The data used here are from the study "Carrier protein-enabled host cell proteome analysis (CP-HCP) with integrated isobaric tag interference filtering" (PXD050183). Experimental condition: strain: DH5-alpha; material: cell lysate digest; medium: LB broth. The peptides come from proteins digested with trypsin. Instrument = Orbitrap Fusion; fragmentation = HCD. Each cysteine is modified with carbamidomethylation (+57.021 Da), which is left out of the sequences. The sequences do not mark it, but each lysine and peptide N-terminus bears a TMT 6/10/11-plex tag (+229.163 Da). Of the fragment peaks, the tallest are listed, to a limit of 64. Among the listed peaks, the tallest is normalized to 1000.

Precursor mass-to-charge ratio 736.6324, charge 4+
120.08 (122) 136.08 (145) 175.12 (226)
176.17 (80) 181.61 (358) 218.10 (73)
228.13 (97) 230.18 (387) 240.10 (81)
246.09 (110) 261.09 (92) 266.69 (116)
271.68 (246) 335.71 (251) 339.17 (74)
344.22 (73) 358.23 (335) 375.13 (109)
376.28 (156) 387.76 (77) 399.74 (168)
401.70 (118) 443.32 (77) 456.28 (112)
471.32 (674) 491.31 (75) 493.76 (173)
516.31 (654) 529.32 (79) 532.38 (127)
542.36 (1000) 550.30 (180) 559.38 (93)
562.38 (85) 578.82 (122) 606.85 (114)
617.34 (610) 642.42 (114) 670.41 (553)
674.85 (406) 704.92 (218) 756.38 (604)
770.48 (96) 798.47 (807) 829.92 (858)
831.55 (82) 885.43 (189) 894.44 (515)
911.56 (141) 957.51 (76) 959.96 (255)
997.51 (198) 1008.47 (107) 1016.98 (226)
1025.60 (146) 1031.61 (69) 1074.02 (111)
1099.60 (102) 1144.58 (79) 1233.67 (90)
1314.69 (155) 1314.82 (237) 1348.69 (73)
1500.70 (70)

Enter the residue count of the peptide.
The peptide has 20 residues.

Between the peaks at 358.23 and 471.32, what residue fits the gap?
A difference of 113.09 is observed; it matches leucine or isoleucine (L/I), residue mass 113.08.

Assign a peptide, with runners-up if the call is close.
1. QLAQQLNMEFYDSDQEIEKR (99%)

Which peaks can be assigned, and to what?
Imm-F 120.08 | Imm-Y 136.08 | y1 175.12 | internal-NM-CO 218.10 | internal-LN 228.13 | internal-NM 246.09 | internal-ME 261.09 | y2^2 266.69 | b1 358.23 | internal-NME 375.13 | y4^2 387.76 | a2 443.32 | b2 471.32 | y6^2 516.31 | y2 532.38 | b3 542.36 | y8^2 617.34 | a4 642.42 | b4 670.41 | y9^2 674.85 | y10^2 756.38 | a5 770.48 | b5 798.47 | y11^2 829.92 | y12-H2O^2 885.43 | y12^2 894.44 | b6 911.56 | y13^2 959.96 | y14-NH3^2 1008.47 | y14^2 1016.98 | b7 1025.60 | y6 1031.61 | y8 1233.67 | y9 1348.69

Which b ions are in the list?
b1, b2, b3, b4, b5, b6 and b7.